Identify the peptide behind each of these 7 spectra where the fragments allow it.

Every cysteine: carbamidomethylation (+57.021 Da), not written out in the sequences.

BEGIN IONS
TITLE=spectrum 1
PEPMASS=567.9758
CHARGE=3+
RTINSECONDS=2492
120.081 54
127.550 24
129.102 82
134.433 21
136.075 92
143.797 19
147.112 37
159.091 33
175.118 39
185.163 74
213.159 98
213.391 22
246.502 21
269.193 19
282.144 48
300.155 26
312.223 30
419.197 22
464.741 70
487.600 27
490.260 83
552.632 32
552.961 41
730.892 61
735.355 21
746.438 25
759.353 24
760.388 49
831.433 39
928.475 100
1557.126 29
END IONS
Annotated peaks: 175.118: y1 +R, 490.260: y4 +TVD, 760.388: y7 +GNV, 831.433: y8 +A, 928.475: y9 +P, 464.741: y9++, 213.159: b2 +LV, 312.223: b3 +V, 185.163: a2, 282.144: PTT-H2O internal, 300.155: PTT internal, 136.075: imm. Y
Candidates:
  LVVPTTYPAGNVTVDR: 90%
Calculated monoisotopic mass: 1700.9097 Da; Precursor error: -2.4 ppm; Protein match: Mediator of RNA polymerase II transcription subunit 15 (mdt-15, Q21955); Location: 697-712; Organism: Caenorhabditis elegans; Neutral mass: 1700.906 Da

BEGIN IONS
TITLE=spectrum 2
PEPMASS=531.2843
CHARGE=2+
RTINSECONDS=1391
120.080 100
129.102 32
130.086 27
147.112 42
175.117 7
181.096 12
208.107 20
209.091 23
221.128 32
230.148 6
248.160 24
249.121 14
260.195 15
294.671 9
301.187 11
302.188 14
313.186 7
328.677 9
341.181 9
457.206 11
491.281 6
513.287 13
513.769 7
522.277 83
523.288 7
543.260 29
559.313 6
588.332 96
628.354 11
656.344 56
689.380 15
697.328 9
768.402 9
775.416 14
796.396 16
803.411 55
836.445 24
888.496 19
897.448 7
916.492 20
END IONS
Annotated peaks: 147.112: y1 +K, 248.160: y2 +T, 491.281: y5 +SGV, 588.332: y6 +P, 294.671: y6++, 689.380: y7 +T, 836.445: y8 +F, 129.102: y1-H2O, 130.086: y1-NH3, 230.148: y2-H2O, 208.107: b2-H2O, 209.091: b2-NH3, 457.206: b4-NH3, 697.328: b7-H2O, 796.396: b8-H2O, 897.448: b9-H2O, 522.277: p-H2O++, 221.128: FT-CO internal, 249.121: FT internal, 341.181: PSGV internal, 120.080: imm. F
Candidates:
  QPFTPSGVTK: 99%
Calculated monoisotopic mass: 1060.5553 Da; Precursor error: -1.2 ppm; Protein match: Spindle apparatus protein lin-5 (lin-5, P45970); Location: 753-762; Organism: Caenorhabditis elegans; Neutral mass: 1060.554 Da

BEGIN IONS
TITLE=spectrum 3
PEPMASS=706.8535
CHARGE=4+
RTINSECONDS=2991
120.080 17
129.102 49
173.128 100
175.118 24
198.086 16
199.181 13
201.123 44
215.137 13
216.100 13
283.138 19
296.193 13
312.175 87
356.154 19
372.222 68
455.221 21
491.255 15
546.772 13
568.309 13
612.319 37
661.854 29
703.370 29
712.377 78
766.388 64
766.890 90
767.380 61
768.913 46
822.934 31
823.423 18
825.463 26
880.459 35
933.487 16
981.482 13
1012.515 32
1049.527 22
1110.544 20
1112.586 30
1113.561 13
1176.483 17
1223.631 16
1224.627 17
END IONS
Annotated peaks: 175.118: y1 +R, 312.175: y2 +H, 880.459: y7, 491.255: y8++ +T, 1110.544: y9 +E, 1223.631: y10 +I, 612.319: y10++, 661.854: y11++ +V, 712.377: y12++ +T, 768.913: y13++ +I, 825.463: y14++ +I, 933.487: y16++ +SE, 201.123: b2 +TV, 766.388: y6-NH3, 546.772: y9-H2O++, 703.370: y12-H2O++, 173.128: a2, 215.137: IT internal, 1224.627: y10 13C
Candidates:
  TVDSNGSGPGSSEIITVIETPLKDDHR: 90%
Calculated monoisotopic mass: 2823.3886 Da; Precursor error: -1.3 ppm; Protein match: ANK_REP_REGION domain-containing protein (CELE_T07C4.3, A0A8S4SL88); Location: 486-512; Organism: Caenorhabditis elegans; Neutral mass: 2823.385 Da

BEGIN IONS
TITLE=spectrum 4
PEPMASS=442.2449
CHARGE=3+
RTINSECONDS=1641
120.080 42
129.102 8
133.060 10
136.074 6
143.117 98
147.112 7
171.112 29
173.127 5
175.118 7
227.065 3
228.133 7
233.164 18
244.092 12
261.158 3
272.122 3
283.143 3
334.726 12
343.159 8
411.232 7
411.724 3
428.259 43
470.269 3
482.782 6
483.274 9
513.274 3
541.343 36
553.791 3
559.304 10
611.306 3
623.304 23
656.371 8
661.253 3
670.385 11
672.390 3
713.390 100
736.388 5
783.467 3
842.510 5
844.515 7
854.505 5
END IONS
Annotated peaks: 147.112: y1 +K, 470.269: y4 +HSV, 670.385: y6 +SL, 783.467: y7 +I, 854.505: y8 +A, 244.092: b2 +DQ, 343.159: b3 +V, 129.102: y1-H2O, 482.782: y9-H2O++, 483.274: y9-NH3++, 227.065: b2-NH3
Candidates:
  DQVQAISLHSVK: 90%
Calculated monoisotopic mass: 1323.7147 Da; Precursor error: -1.4 ppm; Protein match: Matrix non-peptidase homolog 1 (mnp-1, P46557); Location: 206-217; Organism: Caenorhabditis elegans; Neutral mass: 1323.713 Da

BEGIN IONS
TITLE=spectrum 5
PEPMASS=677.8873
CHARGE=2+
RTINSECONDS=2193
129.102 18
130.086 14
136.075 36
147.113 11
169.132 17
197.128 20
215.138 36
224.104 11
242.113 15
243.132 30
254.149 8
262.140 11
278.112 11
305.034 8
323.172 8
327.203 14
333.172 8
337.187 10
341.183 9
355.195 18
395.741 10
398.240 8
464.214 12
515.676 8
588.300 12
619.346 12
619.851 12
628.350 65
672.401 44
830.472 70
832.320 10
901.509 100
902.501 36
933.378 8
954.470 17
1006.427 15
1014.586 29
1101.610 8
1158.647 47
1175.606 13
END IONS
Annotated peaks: 672.401: y6, 830.472: y8 +GT, 901.509: y9 +A, 1014.586: y10 +I, 1101.610: y11 +S, 1158.647: y12 +G, 628.350: y13++ +P, 197.128: b2 +VP, 254.149: b3 +G, 341.183: b4 +S, 619.346: y13-H2O++, 323.172: b4-H2O, 169.132: a2, 215.138: LT internal, 224.104: PGS-H2O internal, 242.113: PGS internal, 355.195: PGSI internal, 619.851: y13-H2O++ 13C
Candidates:
  VPGSIAGTPVLTSR: 99%
Calculated monoisotopic mass: 1353.7616 Da; Precursor error: -1.2 ppm; Neutral mass: 1353.760 Da

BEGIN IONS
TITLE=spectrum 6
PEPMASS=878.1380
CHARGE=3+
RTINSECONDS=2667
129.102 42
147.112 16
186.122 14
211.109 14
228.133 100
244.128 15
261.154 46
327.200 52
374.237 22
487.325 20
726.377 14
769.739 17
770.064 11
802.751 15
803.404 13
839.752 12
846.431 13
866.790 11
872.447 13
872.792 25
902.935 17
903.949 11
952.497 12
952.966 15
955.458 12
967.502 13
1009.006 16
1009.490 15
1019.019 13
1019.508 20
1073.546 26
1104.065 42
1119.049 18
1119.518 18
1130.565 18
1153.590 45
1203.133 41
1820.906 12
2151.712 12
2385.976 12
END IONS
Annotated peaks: 147.112: y1 +K, 261.154: y2 +N, 374.237: y3 +I, 487.325: y4 +L, 726.377: y12++, 1019.019: y17++, 1104.065: y19++ +GL, 1153.590: y20++ +V, 1203.133: y21++ +V, 228.133: b2 +VQ, 327.200: b3 +V, 902.935: b16++, 952.497: b17++ +V, 1009.006: b18++ +L, 1073.546: b19++ +E, 129.102: y1-H2O, 244.128: y2-NH3, 211.109: b2-NH3, 872.447: p-NH3+++
Candidates:
  VQVVGLKEEQAHNEQDVLELINK: 99%
Calculated monoisotopic mass: 2631.3868 Da; Precursor error: +2.0 ppm; Protein match: Kinesin-like protein (KLP-7, Q8MYB5); Location: 491-513; Organism: Caenorhabditis elegans; Neutral mass: 2631.392 Da

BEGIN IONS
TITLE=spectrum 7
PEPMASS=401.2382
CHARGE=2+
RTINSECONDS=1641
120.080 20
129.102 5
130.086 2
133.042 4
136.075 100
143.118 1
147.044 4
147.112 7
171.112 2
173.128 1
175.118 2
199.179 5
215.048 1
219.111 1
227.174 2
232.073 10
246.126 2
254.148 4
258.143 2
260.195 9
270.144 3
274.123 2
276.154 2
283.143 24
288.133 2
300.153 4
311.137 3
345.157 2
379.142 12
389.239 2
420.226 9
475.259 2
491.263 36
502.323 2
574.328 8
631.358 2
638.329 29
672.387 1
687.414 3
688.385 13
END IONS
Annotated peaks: 147.112: y1 +K, 276.154: y2 +E, 389.239: y3 +L, 502.323: y4 +I, 631.358: y5 +E, 688.385: y6 +G, 171.112: b2 +LG, 300.153: b3 +E, 129.102: y1-H2O, 130.086: y1-NH3, 258.143: y2-H2O, 143.118: a2
Candidates:
  LGEILEK: 80%
  LGELLEK: 10%
The sequence fits with Ile and with Leu.
Neutral mass: 800.462 Da

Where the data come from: Species of origin: Caenorhabditis elegans. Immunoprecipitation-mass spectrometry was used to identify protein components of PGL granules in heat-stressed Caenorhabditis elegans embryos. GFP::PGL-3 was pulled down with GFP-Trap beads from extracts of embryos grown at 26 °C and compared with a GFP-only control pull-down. The sample: material: embryos; treatment: heat stress (26 °C); extract: GFP-Trap immunoprecipitation. The protein sample was treated with trypsin for digestion. Measured on Orbitrap Exploris 480 (HCD).